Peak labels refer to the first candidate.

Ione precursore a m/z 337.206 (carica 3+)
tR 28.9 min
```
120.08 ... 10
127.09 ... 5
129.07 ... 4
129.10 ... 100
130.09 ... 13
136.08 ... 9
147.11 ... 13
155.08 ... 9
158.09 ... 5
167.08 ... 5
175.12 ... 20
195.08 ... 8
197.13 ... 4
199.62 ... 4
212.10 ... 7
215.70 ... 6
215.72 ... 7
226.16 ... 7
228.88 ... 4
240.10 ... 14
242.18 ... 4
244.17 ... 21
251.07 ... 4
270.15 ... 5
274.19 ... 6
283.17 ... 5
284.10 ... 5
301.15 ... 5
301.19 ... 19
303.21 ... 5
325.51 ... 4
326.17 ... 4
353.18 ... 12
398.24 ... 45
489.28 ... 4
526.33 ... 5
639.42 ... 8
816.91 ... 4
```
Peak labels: 147.11 -> y1 | 244.17 -> y2 | 301.19 -> y3 | 398.24 -> y4 | 199.62 -> y4^2 | 526.33 -> y5 | 639.42 -> y6 | 129.10 -> y1-H2O | 130.09 -> y1-NH3 | 226.16 -> y2-H2O | 283.17 -> y3-H2O | 240.10 -> b2-H2O | 353.18 -> b3-H2O
Top hit: QEIIKPGPK 0.50; QEILKPGPK 0.50
These differ only by I and L, which have the same mass.
Precursor neutral mass: 1008.596 Da

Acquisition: Conditions of this sample: material: conidial surface peptides (trypsin shaving); medium: potato dextrose agar. Digestion protease: trypsin. The mass spectrometer was Q Exactive HF.